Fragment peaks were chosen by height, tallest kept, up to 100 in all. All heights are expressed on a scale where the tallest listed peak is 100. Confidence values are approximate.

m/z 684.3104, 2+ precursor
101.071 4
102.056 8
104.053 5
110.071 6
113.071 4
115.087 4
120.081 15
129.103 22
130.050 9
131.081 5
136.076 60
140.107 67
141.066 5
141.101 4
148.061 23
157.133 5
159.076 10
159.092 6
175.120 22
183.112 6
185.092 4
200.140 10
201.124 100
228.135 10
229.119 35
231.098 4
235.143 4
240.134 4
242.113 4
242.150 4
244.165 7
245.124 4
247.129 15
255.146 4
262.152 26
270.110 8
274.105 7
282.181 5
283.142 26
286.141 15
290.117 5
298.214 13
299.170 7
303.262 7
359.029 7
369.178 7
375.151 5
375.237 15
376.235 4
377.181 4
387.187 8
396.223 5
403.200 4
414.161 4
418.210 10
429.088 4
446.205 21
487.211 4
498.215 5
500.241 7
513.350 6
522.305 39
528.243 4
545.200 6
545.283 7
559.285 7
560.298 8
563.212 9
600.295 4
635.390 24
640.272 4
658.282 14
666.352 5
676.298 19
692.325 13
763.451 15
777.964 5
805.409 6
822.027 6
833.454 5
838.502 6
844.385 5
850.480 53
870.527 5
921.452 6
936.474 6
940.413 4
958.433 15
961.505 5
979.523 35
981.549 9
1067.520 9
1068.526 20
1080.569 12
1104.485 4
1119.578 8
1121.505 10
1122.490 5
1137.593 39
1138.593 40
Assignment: TGDTGMLPANYVE
Posterior probability: 0.99
Mods: none
Elemental formula: C58H90N14O22S
Bonds covered: 9 of 12
Protein: LIM and SH3 domain protein 1 (LASP1, Q14847)
Location: 247-259
Organism: Homo sapiens
Peak annotations:
102.056,E immonium
104.053,M immonium
130.050,y1-H2O+
131.081,a2+
136.076,Y immonium
141.066,b2-H2O+
148.061,y1+
159.076,b2+
229.119,y2-H2O+
247.129,y2+
274.105,b3+
282.181,LPA internal
283.142,PAN internal
290.117,TGM internal
375.151,b4+
377.181,NYV internal
396.223,LPAN internal
403.200,TGML internal
414.161,b5-H2O+
446.205,PANY internal
545.200,b6-H2O+
563.212,b6+
658.282,b7-H2O+
676.298,b7+
692.325,y6+
805.409,y7+
844.385,b9+
940.413,b10-H2O+
958.433,b10+
1121.505,b11+

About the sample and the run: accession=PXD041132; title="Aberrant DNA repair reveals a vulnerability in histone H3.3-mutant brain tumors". organism=Homo sapiens. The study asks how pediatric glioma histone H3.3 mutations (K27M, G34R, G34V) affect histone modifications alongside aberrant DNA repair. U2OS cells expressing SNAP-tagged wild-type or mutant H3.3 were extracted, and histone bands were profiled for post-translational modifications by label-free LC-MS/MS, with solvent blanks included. For digestion, trypsin was used. Fragmentation by HCD; spectra measured on Q Exactive HF.